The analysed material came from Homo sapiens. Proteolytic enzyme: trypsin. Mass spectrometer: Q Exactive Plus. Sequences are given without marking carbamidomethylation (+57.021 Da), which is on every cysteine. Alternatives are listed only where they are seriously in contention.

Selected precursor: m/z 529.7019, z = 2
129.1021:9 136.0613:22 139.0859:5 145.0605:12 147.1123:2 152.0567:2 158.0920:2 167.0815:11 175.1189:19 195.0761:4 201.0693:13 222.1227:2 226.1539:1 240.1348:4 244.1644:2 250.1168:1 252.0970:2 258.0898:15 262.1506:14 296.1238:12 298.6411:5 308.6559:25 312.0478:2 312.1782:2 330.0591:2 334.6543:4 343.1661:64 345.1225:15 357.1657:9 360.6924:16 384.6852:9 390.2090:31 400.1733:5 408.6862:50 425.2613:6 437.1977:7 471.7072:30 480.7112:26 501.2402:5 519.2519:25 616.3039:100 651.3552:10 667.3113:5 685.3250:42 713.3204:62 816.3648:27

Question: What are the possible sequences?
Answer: SGMS[Phospho]PEQSR
Assignment confidence: almost certain

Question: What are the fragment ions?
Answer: y1+ 175.12; y2+ 262.15; y3+ 390.21; y4+ 519.25; y5+ 616.30; y5++ 308.66; b2+ 145.06; y1-NH3+ 158.09; y4-H2O+ 501.24; y6-H3PO4+ 685.33; y6-H3PO4++ 343.17; y7-H3PO4+ 816.36; y7-H3PO4++ 408.69; y8-H3PO4++ 437.20; b3-H2O+ 258.09; b4-H3PO4+ 345.12; precursor-H3PO4++ 480.71